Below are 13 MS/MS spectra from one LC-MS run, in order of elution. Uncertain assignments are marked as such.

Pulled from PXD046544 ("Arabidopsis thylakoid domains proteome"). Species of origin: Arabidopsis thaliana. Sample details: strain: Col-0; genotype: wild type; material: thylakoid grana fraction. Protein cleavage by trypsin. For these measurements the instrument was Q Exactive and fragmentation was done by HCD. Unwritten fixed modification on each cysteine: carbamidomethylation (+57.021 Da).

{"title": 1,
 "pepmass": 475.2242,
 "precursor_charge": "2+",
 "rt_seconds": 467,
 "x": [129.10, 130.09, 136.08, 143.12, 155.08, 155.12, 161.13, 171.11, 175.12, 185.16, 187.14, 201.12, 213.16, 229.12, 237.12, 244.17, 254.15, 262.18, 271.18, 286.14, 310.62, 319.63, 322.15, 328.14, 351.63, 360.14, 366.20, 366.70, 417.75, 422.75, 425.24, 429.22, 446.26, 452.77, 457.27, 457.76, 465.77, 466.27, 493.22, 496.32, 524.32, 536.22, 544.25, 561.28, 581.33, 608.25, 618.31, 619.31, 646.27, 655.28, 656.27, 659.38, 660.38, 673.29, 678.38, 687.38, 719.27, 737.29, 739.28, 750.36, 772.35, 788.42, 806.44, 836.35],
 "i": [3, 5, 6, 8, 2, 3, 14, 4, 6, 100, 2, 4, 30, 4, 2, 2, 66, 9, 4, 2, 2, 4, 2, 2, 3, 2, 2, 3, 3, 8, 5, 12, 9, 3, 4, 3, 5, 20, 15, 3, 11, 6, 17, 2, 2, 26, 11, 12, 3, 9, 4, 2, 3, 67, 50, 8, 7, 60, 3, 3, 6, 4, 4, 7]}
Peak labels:
175.12: y(1) +R
322.15: y(2) +M(+15.99)
493.22: y(4) +GN
608.25: y(5) +N(+0.98)
737.29: y(6) +E
836.35: y(7) +V
213.16: b(2) +LV
429.22: y(4)-CH4SO
544.25: y(5)-CH4SO
673.29: y(6)-CH4SO
719.27: y(6)-H2O
360.14: y(6)-H2O^2+
772.35: y(7)-CH4SO
185.16: a(2)
Top hit: LVEN(+0.98)GNM(+15.99)R
Chance of being right: 0.99
Error: +0.4 ppm
Matched intensity: 50%

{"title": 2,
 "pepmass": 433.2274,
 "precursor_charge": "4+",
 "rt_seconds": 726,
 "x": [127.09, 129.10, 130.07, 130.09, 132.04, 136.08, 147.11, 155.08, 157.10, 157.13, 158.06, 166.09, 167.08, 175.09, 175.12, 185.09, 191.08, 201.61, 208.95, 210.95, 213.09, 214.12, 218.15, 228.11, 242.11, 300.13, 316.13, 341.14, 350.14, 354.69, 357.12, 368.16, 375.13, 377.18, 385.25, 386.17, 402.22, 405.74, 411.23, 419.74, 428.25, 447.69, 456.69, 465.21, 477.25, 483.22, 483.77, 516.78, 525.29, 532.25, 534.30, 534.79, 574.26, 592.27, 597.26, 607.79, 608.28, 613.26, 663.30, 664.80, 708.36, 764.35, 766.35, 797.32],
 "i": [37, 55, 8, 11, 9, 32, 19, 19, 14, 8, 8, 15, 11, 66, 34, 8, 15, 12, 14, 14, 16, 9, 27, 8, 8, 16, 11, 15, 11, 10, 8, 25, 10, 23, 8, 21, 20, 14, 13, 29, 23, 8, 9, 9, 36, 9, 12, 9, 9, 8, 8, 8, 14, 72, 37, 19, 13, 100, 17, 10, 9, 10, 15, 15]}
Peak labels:
147.11: y(1) +K
218.15: y(2) +A
477.25: y(4) +GW(+15.99)
592.27: y(5) +D
663.30: y(6) +A
764.35: y(7) +T
129.10: b(2)^2+ +KK
385.25: b(3) +Q
419.74: b(7)^2+
483.77: b(8)^2+ +Q
534.30: b(9)^2+ +T
130.09: y(1)-NH3
574.26: y(5)-H2O
664.80: y(12)-NH3^2+
708.36: b(6)-NH3
354.69: b(6)-NH3^2+
411.23: b(7)-NH3^2+
525.29: b(9)-H2O^2+
341.14: int(QPD)
375.13: int(DGW(+15.99))
Top hit: KKQPDQLQTADGW(+15.99)AK
Chance of being right: 0.75
Other possibilities: something unlisted (confidence 0.25)

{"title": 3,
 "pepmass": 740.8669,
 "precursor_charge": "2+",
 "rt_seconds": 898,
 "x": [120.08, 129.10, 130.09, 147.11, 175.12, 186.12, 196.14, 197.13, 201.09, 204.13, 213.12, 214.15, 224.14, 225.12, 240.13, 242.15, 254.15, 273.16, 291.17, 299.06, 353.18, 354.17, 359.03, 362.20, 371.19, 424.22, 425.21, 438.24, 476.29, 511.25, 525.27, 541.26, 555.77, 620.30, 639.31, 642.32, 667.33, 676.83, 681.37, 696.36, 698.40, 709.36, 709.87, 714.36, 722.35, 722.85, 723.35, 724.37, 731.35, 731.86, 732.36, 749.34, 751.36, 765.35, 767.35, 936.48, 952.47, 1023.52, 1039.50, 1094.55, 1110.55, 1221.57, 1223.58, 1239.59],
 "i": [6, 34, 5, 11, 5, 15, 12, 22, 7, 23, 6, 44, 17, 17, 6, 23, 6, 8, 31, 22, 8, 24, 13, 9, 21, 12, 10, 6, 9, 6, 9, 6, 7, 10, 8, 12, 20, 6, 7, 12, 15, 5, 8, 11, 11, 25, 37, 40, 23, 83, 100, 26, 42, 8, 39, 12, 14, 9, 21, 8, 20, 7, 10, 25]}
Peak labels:
147.11: y(1) +K
204.13: y(2) +G
291.17: y(3) +S
438.24: y(4) +F
525.27: y(5) +S
767.35: y(7) +P(+15.99)E
952.47: y(9) +GK
1039.50: y(10) +S
1110.55: y(11) +A
555.77: y(11)^2+
1239.59: y(12) +E
620.30: y(12)^2+
676.83: y(13)^2+ +L
242.15: b(2) +QL
371.19: b(3) +E
639.31: b(12)^2+
129.10: y(1)-H2O
130.09: y(1)-NH3
186.12: y(2)-H2O
273.16: y(3)-H2O
749.34: y(7)-H2O
1221.57: y(12)-H2O
224.14: b(2)-H2O
225.12: b(2)-NH3
353.18: b(3)-H2O
354.17: b(3)-NH3
424.22: b(4)-H2O
425.21: b(4)-NH3
511.25: b(5)-H2O
214.15: a(2)
731.86: parent-H2O^2+
732.36: parent-NH3^2+
201.09: int(EA)
120.08: immonium F
Top hit: QLEASGKP(+15.99)ESFSGK
Chance of being right: 0.70
Other possibilities: something unlisted (confidence 0.30)

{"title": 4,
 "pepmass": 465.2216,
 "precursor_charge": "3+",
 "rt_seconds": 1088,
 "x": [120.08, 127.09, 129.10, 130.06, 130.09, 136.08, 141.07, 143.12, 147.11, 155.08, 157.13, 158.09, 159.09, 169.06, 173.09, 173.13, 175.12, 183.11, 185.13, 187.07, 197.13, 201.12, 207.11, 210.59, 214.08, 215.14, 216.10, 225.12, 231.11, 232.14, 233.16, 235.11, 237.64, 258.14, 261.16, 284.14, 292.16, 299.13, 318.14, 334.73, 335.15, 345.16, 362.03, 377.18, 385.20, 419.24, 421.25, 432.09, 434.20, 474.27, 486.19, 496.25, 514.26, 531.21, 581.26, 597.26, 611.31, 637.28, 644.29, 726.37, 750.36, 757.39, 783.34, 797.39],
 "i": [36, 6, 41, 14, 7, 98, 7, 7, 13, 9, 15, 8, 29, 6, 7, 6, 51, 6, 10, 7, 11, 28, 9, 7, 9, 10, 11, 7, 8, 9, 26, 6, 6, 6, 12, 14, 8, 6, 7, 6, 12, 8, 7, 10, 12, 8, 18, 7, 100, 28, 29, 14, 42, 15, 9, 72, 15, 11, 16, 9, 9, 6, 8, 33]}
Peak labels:
175.12: y(1) +R
377.18: y(3) +SD
434.20: y(4) +G
597.26: y(5) +Y
299.13: y(5)^2+
783.34: y(6) +W
514.26: b(6)
611.31: b(7) +P
797.39: b(8) +W
158.09: y(1)-NH3
496.25: b(6)-H2O
127.09: int(GP-CO)
155.08: int(GP)
284.14: int(PW)
136.08: immonium Y
159.09: immonium W
Top hit: KGPSGSPWYGSDR
Chance of being right: 0.99
Error: +0.5 ppm
Matched intensity: 47%
Cleavage: one end was not made by the enzyme

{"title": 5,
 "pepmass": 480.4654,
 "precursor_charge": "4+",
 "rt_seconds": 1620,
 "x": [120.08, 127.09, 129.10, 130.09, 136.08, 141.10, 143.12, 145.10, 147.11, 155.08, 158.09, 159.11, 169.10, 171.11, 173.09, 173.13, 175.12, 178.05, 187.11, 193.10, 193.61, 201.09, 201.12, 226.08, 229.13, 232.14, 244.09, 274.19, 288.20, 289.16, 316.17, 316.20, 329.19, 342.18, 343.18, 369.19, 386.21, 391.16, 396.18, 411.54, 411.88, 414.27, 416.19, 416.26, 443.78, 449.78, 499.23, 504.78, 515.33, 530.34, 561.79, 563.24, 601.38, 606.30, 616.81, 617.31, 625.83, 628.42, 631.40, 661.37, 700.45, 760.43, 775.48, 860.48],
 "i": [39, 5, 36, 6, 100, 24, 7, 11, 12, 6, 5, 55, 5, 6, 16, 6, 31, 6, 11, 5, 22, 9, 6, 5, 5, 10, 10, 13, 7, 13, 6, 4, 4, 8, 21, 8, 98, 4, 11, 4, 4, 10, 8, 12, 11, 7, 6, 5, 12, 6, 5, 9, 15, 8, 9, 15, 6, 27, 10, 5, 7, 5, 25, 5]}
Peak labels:
175.12: y(1) +R
232.14: y(2) +G
289.16: y(3) +G
386.21: y(4) +P
193.61: y(4)^2+
606.30: y(6) +GY
173.09: b(2) +TA
563.24: b(5) +ENF
158.09: y(1)-NH3
369.19: y(4)-NH3
416.19: y(8)-H2O^2+
155.08: b(2)-H2O
145.10: a(2)
201.09: int(AE)
226.08: int(EN-H2O)
244.09: int(EN)
391.16: int(ENF)
120.08: immonium F
136.08: immonium Y
Top hit: TAENFANYTGDQGYPGGR at M+1
Chance of being right: 0.90
Matched intensity: 46%

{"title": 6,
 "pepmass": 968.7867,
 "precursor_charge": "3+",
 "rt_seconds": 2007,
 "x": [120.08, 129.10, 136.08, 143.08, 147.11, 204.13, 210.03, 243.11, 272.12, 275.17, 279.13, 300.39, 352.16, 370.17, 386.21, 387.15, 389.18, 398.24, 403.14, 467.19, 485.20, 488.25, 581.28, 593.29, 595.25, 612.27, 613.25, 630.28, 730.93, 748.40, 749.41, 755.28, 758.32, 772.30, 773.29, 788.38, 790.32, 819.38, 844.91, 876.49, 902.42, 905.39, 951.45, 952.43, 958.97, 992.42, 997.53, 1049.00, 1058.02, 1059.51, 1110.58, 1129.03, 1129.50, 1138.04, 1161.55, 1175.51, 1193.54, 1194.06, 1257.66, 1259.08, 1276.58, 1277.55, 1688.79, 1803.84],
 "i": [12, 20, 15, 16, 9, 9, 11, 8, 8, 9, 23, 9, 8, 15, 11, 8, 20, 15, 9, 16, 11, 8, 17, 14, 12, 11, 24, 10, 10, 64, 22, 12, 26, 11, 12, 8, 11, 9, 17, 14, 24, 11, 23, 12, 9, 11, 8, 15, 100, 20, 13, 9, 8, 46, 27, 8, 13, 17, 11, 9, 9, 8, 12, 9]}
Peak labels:
147.11: y(1) +K
204.13: y(2) +G
275.17: y(3) +A
748.40: y(7)
876.49: y(8) +K
1110.58: y(10) +SF
1257.66: y(11) +F
844.91: y(16)^2+
1803.84: y(17) +D
902.42: y(17)^2+
958.97: y(18)^2+ +I
1058.02: y(20)^2+ +PT
1138.04: y(21)^2+ +C
1259.08: y(23)^2+ +NQ
630.28: b(7)
790.32: b(8) +C
129.10: y(1)-H2O
1049.00: y(20)-H2O^2+
1129.03: y(21)-H2O^2+
1129.50: y(21)-NH3^2+
1193.54: y(22)-NH3^2+
370.17: b(5)-H2O
485.20: b(6)-NH3
612.27: b(7)-H2O
613.25: b(7)-NH3
772.30: b(8)-H2O
773.29: b(8)-NH3
243.11: int(NQ)
403.14: int(NQC)
120.08: immonium F
136.08: immonium Y
Top hit: GTGTANQCPTIDGGSETFSFKPGK(+27.99)YAGK
Chance of being right: 0.30
Other possibilities: something unlisted (confidence 0.70)

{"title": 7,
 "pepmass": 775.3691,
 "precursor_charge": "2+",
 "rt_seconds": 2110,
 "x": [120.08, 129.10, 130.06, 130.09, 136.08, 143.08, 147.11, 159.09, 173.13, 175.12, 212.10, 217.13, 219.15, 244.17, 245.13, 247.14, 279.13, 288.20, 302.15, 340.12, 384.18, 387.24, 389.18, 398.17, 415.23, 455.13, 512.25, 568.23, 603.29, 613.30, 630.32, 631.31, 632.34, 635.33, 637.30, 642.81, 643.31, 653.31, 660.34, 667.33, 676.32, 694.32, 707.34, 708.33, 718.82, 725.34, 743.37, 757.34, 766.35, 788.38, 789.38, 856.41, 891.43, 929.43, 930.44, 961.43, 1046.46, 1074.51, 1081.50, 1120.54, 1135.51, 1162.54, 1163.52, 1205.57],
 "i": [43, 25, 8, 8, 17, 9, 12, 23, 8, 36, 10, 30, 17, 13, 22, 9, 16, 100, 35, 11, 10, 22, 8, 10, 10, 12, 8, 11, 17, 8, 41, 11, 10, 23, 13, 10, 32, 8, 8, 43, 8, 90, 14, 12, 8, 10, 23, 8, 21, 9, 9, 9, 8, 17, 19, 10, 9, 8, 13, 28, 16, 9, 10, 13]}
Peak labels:
175.12: y(1) +R
288.20: y(2) +L
637.30: y(5) +SM(+15.99)D
694.32: y(6) +G
961.43: y(9) +GIN(-17.03)
603.29: y(11)^2+ +PF
667.33: y(12)^2+ +K
856.41: b(8)
630.32: y(6)-CH4SO
635.33: y(12)-CH4SO^2+
743.37: parent-CH4SO^2+
302.15: int(PFG)
415.23: int(PFGI)
512.25: int(PFGIN(-17.03))
120.08: immonium F
Top hit: TDKPFGIN(-17.03)GSM(+15.99)DLR
Chance of being right: 0.70
Other possibilities: something unlisted (confidence 0.30)

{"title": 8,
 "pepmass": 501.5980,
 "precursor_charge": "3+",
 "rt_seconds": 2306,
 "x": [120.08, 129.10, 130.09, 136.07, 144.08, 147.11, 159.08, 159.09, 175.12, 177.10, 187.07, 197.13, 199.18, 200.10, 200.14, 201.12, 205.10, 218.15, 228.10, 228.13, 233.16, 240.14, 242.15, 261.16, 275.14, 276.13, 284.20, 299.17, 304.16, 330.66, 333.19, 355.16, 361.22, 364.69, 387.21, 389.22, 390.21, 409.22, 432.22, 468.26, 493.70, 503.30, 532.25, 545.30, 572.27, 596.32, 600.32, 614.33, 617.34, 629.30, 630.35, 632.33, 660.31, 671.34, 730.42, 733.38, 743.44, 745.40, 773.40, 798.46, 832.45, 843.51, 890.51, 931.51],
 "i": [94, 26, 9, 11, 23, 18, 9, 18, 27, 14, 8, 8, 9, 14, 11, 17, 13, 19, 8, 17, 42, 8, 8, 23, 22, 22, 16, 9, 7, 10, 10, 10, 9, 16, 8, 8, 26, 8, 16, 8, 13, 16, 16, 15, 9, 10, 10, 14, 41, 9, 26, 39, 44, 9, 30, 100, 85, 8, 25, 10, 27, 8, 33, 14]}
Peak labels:
175.12: y(1) +R
304.16: y(2) +E
432.22: y(3) +Q
545.30: y(4) +L
632.33: y(5) +S
733.38: y(6) +T
832.45: y(7) +V
931.51: y(8) +V
187.07: b(2) +AS(+27.99)
572.27: b(6)
671.34: b(7) +V
614.33: y(5)-H2O
355.16: b(4)-H2O
159.08: a(2)
299.17: int(VAQ)
Top hit: AS(+27.99)SVAQVVTSLQER
Chance of being right: 0.35
Other possibilities: ASS(+27.99)VAQVVTSLQER (confidence 0.30); (+27.99)-ASSVAQVVTSLQER (confidence 0.15); something unlisted (confidence 0.20)

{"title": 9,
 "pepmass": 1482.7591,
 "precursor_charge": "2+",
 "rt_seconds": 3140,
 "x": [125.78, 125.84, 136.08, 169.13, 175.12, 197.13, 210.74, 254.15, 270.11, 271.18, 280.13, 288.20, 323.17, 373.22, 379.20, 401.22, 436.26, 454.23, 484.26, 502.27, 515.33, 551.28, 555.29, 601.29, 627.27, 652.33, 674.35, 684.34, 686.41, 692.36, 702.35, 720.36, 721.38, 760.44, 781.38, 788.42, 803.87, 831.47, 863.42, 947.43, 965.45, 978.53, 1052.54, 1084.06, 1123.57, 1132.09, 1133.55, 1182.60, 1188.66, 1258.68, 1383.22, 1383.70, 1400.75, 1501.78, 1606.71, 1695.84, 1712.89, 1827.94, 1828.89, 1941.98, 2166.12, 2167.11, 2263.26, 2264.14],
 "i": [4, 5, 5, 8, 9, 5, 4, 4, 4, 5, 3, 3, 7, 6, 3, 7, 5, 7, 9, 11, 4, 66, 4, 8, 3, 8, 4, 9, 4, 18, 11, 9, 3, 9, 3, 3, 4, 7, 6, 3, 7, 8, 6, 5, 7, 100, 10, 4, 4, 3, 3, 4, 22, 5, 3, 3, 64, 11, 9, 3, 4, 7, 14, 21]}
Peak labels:
175.12: y(1) +R
288.20: y(2) +L
515.33: y(5) +GGL
760.44: y(8) +GST
831.47: y(9) +A
978.53: y(10) +F
1188.66: y(12) +PI
1400.75: y(14) +PS(+27.99)
1501.78: y(15) +T
1712.89: y(17) +PN
1827.94: y(18) +D
2166.12: y(21) +PQL
1132.09: y(22)^2+ +P
1182.60: y(23)^2+ +T
454.23: b(5)
601.29: b(6) +F
702.35: b(7) +T
271.18: y(2)-NH3
1383.70: y(14)-NH3
692.36: y(14)-NH3^2+
1695.84: y(17)-NH3
1123.57: y(22)-NH3^2+
280.13: b(3)-H2O
379.20: b(4)-H2O
684.34: b(7)-H2O
781.38: b(8)-H2O
674.35: a(7)
169.13: int(PV-CO)
197.13: int(PV)
254.15: int(PVG)
323.17: int(PPQ)
401.22: int(PVGF)
502.27: int(PVGFT)
551.28: int(PPQLD)
2167.11: y(21) iso1
Top hit: EAPVGFTPPQLDPNTPS(+27.99)PIFAGSTGGLLR
Chance of being right: 0.85
Other possibilities: something unlisted (confidence 0.15)
Error: +0.3 ppm
Matched intensity: 72%

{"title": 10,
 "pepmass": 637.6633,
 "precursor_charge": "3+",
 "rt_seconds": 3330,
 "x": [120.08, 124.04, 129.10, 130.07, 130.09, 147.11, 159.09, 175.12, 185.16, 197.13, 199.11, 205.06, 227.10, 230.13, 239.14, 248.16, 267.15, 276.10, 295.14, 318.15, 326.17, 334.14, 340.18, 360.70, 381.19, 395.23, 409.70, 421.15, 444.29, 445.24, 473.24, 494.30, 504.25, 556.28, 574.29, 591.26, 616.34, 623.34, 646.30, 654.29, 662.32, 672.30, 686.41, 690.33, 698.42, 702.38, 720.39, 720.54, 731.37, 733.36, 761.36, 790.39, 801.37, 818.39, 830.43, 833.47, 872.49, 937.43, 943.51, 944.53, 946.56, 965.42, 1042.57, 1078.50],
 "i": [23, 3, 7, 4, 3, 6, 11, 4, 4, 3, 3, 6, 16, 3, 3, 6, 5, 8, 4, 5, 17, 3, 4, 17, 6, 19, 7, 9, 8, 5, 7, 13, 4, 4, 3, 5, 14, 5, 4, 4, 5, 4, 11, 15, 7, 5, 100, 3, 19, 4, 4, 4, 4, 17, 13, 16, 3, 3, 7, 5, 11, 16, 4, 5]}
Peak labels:
147.11: y(1) +K
248.16: y(2) +T
395.23: y(3) +F
494.30: y(4) +V
623.34: y(5) +E
720.39: y(6) +P
360.70: y(6)^2+
833.47: y(7) +L
946.56: y(8) +L
421.15: b(3) +WAM(+31.99)
591.26: b(5) +LG
690.33: b(6) +V
761.36: b(7) +A
818.39: b(8) +G
965.42: b(9) +M(+15.99)
1078.50: b(10) +L
129.10: y(1)-H2O
130.09: y(1)-NH3
239.14: y(4)-NH3^2+
702.38: y(6)-H2O
230.13: a(2)
790.39: a(8)
937.43: a(9)
199.11: int(PE-CO)
205.06: int(GM(+15.99))
227.10: int(PE)
276.10: int(AGM(+15.99))
318.15: int(GM(+15.99)L)
326.17: int(PEV)
334.14: int(M(+31.99)LG)
340.18: int(LPE)
473.24: int(PEVF)
120.08: immonium F
159.09: immonium W
Top hit: WAM(+31.99)LGVAGM(+15.99)LLPEVFTK
Chance of being right: 0.50
Other possibilities: W(+31.99)AMLGVAGM(+15.99)LLPEVFTK (confidence 0.40)

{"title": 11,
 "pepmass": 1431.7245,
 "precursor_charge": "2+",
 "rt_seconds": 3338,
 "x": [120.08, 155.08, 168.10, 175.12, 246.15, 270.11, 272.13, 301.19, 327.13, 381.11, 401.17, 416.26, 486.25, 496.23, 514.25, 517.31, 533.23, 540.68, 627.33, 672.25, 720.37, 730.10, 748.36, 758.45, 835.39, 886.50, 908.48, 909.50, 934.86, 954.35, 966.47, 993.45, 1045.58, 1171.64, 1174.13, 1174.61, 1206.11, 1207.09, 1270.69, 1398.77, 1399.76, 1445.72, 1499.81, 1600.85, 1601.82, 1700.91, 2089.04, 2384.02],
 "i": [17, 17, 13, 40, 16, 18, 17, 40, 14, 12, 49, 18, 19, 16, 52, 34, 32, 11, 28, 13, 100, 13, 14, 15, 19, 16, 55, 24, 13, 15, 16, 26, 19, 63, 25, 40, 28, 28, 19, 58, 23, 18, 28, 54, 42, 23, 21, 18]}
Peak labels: -
Top hit: unknown

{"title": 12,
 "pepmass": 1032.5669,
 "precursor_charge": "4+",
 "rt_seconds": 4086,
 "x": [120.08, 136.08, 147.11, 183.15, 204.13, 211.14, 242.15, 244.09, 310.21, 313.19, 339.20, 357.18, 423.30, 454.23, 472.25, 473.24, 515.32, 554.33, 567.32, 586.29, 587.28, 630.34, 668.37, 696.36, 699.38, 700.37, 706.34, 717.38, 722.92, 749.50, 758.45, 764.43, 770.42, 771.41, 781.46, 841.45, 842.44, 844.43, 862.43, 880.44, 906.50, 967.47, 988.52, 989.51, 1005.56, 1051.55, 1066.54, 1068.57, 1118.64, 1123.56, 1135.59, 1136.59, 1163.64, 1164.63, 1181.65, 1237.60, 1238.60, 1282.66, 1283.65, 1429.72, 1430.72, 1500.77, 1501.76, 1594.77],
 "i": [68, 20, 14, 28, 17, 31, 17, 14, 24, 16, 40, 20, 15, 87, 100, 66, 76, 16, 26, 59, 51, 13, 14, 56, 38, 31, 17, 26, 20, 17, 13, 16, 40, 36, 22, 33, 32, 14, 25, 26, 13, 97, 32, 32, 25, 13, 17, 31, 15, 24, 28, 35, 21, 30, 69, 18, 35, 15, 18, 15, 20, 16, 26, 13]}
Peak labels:
147.11: y(1) +K
204.13: y(2) +G
472.25: y(5) +PGN
586.29: y(6) +N
699.38: y(7) +I
770.42: y(8) +A
841.45: y(9) +A
988.52: y(10) +F
1135.59: y(11) +F
1282.66: y(12) +F
1429.72: y(13) +F
1500.77: y(14) +A
242.15: b(3) +GAL
313.19: b(4) +A
554.33: b(6) +QL
668.37: b(7) +N
781.46: b(8) +I
1068.57: b(11) +ETG
1181.65: b(12) +I
764.43: b(8)-NH3
1163.64: b(12)-H2O
1164.63: b(12)-NH3
310.21: int(PLV)
339.20: int(PIQ)
357.18: int(NIE)
423.30: int(PLVL)
454.23: int(PIQD)
567.32: int(PIQDI)
696.36: int(PIQDIE)
120.08: immonium F
1136.59: y(11) iso1
1430.72: y(13) iso1
Top hit: GALAQLNIETGIPIQDIEPLVLLNVAFFFFAAINPGNGK at M+2
Chance of being right: 0.95
Matched intensity: 54%

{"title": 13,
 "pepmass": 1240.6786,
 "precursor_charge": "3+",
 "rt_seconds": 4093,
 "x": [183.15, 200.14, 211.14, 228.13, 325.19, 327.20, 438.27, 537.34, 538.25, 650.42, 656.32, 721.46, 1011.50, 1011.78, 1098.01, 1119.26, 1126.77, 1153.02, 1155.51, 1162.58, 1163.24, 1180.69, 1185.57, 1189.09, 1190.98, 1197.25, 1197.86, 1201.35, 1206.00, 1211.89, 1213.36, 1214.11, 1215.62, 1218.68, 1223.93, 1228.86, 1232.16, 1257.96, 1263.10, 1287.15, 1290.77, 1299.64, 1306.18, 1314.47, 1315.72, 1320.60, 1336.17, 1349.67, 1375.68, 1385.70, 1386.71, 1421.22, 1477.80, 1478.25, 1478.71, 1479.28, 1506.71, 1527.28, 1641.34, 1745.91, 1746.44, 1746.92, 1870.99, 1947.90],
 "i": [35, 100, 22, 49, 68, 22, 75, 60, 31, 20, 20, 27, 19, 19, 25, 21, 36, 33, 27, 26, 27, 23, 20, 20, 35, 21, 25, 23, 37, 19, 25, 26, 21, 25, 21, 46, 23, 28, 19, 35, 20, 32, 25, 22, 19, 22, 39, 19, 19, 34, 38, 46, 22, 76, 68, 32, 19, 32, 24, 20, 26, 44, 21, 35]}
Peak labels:
538.25: y(4)
1947.90: y(17)
1336.17: y(24)^2+
1385.70: y(25)^2+ +V
1421.22: y(26)^2+ +A
1477.80: y(27)^2+ +L
1527.28: y(28)^2+ +V
1745.91: y(32)^2+
228.13: b(2) +NI
325.19: b(3) +P
438.27: b(4) +I
200.14: a(2)
327.20: int(NLV)
537.34: int(PINLV)
650.42: int(PINLVL)
Top hit: NIPINLVLAVVAEVVLLGGAEYYRITNGLDFEDK at M+2
Chance of being right: 0.90
Matched intensity: 33%